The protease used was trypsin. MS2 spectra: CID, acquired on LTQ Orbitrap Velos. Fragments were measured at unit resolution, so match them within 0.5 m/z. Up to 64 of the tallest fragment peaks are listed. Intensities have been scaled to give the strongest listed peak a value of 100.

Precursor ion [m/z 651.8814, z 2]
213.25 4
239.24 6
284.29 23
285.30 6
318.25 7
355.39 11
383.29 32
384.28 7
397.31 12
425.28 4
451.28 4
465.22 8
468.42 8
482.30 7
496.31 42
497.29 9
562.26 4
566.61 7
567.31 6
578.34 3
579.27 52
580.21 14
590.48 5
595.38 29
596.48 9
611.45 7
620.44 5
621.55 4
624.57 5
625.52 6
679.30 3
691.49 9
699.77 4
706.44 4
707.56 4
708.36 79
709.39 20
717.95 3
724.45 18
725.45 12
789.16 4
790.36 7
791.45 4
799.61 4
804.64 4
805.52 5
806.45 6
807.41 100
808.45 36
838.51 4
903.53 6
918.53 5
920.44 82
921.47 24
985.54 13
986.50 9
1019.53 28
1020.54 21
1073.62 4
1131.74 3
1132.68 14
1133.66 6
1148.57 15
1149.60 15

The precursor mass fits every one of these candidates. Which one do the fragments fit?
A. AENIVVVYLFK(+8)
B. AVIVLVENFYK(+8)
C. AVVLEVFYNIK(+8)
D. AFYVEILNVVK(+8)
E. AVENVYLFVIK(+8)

Candidate B, AVIVLVENFYK(+8). Matches among the b and y ions: 3 for A, 17 for B, 8 for C, 3 for D and 5 for E.

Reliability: 99%
Labelled peaks: [(318.25, "y2"), (465.22, "y3"), (579.27, "y4"), (708.36, "y5"), (807.41, "y6"), (920.44, "y7"), (1019.53, "y8"), (1132.68, "y9"), (284.29, "b3"), (383.29, "b4"), (496.31, "b5"), (595.38, "b6"), (724.45, "b7"), (838.51, "b8"), (985.54, "b9"), (1148.57, "b10"), (562.26, "y4-NH3"), (790.36, "y6-NH3"), (903.53, "y7-NH3"), (706.44, "b7-H2O"), (384.28, "b4 isotope"), (497.29, "b5 isotope"), (580.21, "y4 isotope"), (596.48, "b6 isotope"), (709.39, "y5 isotope"), (791.45, "y6-NH3 isotope"), (808.45, "y6 isotope"), (921.47, "y7 isotope"), (986.50, "b9 isotope"), (1020.54, "y8 isotope"), (1133.66, "y9 isotope")]